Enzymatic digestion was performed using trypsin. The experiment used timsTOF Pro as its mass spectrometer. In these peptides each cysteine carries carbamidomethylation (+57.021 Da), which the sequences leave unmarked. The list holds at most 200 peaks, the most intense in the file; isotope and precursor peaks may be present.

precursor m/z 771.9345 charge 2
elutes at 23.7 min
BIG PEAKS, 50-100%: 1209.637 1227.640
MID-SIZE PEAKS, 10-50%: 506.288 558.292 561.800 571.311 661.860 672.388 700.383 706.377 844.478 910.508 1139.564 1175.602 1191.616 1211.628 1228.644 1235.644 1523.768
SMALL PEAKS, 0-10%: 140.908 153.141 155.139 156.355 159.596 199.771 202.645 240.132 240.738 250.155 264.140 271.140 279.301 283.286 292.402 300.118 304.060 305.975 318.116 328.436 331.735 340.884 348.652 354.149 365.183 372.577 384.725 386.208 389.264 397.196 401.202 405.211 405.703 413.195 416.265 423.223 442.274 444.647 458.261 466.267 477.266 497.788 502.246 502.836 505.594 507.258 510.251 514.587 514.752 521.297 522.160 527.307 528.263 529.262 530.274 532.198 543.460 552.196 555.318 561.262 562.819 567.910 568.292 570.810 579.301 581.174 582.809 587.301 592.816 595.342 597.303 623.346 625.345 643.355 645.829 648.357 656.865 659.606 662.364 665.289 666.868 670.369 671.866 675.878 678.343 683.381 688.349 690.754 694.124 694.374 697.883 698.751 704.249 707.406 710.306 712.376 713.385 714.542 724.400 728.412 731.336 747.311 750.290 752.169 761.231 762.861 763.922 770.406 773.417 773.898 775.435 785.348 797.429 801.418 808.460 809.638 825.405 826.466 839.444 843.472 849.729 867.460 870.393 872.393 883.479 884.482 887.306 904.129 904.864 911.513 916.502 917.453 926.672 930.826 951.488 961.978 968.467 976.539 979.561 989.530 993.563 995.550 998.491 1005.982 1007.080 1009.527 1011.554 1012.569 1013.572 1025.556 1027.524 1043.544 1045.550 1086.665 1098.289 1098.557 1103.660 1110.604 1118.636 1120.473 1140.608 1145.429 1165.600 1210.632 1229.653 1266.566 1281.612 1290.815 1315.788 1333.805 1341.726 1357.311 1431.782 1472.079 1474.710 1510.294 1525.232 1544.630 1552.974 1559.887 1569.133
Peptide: LSEKELPLTESLAL [99%]
Modifications: none | Molecular formula: C69H119N15O24 | Theoretical neutral mass: 1541.8552 Da | Precursor error: -0.5 ppm | Share of listed intensity explained: 44% | Backbone bonds with an ion: 10 of 13 | Termini: one end was not made by the enzyme
Annotated peaks:
- 1209.64: b11-H2O
- 1227.64: b11
- 700.38: b6
- 910.51: b8
- 661.86: b12-H2O++
- 561.80: b10-H2O++
- 706.38: b13++
- 672.39: a6
- 1228.64: b11 M+1
- 506.29: b9++
- 911.51: b8 M+1
- 671.87: y12++
- 458.26: b4
- 1210.63: b11-H2O M+1
- 1011.55: b9
- 587.30: b5
- 662.36: b12-H2O++ M+1
- 1140.61: b10
- 797.43: b7
- 528.26: internal PLTES
- 843.47: y8
- 993.56: b9-H2O
- 697.88: b13-NH3++
- 401.20: internal ESLA
- 728.41: y7-H2O
- 570.81: b10++
- 529.26: internal PLTES M+1
- 1229.65: b11 M+2